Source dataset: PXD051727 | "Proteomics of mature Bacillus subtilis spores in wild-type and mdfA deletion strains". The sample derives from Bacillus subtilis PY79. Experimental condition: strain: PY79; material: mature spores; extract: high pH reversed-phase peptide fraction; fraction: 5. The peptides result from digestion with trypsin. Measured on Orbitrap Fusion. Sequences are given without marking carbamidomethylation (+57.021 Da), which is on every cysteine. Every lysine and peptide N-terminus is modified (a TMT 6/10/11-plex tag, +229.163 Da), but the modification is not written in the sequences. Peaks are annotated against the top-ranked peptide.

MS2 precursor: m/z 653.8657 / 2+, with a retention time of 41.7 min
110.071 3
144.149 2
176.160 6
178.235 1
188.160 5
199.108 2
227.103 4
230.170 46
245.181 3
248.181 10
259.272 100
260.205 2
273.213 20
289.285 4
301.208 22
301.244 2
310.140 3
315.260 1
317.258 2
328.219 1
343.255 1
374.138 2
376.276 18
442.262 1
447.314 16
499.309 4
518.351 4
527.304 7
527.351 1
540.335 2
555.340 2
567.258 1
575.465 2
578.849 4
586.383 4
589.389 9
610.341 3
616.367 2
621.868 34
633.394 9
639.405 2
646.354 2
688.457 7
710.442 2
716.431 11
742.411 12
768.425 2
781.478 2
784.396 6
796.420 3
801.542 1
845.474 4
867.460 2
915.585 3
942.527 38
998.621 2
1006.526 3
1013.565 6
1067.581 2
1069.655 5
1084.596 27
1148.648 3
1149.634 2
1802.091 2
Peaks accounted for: y(1) at 376.276, y(2) at 447.314, y(3) at 633.394, y(6) at 1006.526, b(1) at 301.208, b(3) at 527.304, y(3)-NH3 at 616.367, y(4)-CH4SO at 716.431, y(5)-CH4SO at 845.474, y(6)-CH4SO at 942.527, b(4)-CH4SO at 610.341, b(5)-CH4SO at 796.420, b(6)-CH4SO at 867.460, a(1) at 273.213, a(3) at 499.309, precursor-CH4SO++ at 621.868, tag ion at 230.170
Rank 1: APEM(ox)WAK - 0.99
Mods: oxidation on M4; Intensity explained: 47%; Cleavages seen: 5 of 6; Protein: Major intracellular serine protease (isp, P11018); Precursor neutral mass: 1305.717 Da